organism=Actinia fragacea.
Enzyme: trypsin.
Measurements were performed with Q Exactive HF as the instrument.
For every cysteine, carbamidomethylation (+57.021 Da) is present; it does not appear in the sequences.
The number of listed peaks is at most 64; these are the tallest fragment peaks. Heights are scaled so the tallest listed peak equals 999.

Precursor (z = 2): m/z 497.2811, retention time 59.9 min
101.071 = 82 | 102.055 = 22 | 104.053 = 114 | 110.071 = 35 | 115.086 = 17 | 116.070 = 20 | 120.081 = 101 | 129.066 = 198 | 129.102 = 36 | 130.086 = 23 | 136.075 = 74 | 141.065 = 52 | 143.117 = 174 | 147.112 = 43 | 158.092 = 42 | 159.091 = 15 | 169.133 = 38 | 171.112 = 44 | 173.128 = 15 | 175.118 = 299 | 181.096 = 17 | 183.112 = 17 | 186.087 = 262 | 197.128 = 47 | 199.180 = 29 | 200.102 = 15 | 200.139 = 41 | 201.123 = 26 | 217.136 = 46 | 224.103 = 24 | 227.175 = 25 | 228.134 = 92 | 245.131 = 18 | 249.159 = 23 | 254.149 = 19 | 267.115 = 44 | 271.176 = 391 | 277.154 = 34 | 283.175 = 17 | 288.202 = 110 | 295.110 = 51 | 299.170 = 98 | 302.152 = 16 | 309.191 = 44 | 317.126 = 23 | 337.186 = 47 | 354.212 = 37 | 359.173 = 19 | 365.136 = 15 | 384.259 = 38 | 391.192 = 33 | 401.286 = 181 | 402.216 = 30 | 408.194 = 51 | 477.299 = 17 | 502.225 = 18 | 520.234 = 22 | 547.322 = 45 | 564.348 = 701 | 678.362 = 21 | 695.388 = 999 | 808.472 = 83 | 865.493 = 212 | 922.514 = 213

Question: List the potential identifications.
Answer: AGGLMYLLR
Confidence: firm

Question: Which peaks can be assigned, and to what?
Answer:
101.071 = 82 a2 | 102.055 = 22 ? | 104.053 = 114 immonium M | 110.071 = 35 ? | 115.086 = 17 ? | 116.070 = 20 ? | 120.081 = 101 ? | 129.066 = 198 b2 | 129.102 = 36 ? | 130.086 = 23 ? | 136.075 = 74 immonium Y | 141.065 = 52 ? | 143.117 = 174 int. GL-CO | 147.112 = 43 ? | 158.092 = 42 a3 | 159.091 = 15 ? | 169.133 = 38 ? | 171.112 = 44 int. GL | 173.128 = 15 ? | 175.118 = 299 y1 | 181.096 = 17 ? | 183.112 = 17 ? | 186.087 = 262 b3 | 197.128 = 47 ? | 199.180 = 29 int. LL-CO | 200.102 = 15 ? | 200.139 = 41 ? | 201.123 = 26 ? | 217.136 = 46 int. LM-CO | 224.103 = 24 ? | 227.175 = 25 int. LL | 228.134 = 92 int. GGL | 245.131 = 18 int. LM | 249.159 = 23 int. YL-CO | 254.149 = 19 ? | 267.115 = 44 int. MY-CO | 271.176 = 391 y2-NH3 | 277.154 = 34 int. YL | 283.175 = 17 ? | 288.202 = 110 y2 | 295.110 = 51 int. MY | 299.170 = 98 b4 | 302.152 = 16 int. GLM | 309.191 = 44 ? | 317.126 = 23 ? | 337.186 = 47 ? | 354.212 = 37 ? | 359.173 = 19 int. GGLM | 365.136 = 15 ? | 384.259 = 38 y3-NH3 | 391.192 = 33 ? | 401.286 = 181 y3 | 402.216 = 30 ? | 408.194 = 51 int. LMY | 477.299 = 17 ? | 502.225 = 18 ? | 520.234 = 22 ? | 547.322 = 45 y4-NH3 | 564.348 = 701 y4 | 678.362 = 21 y5-NH3 | 695.388 = 999 y5 | 808.472 = 83 y6 | 865.493 = 212 y7 | 922.514 = 213 y8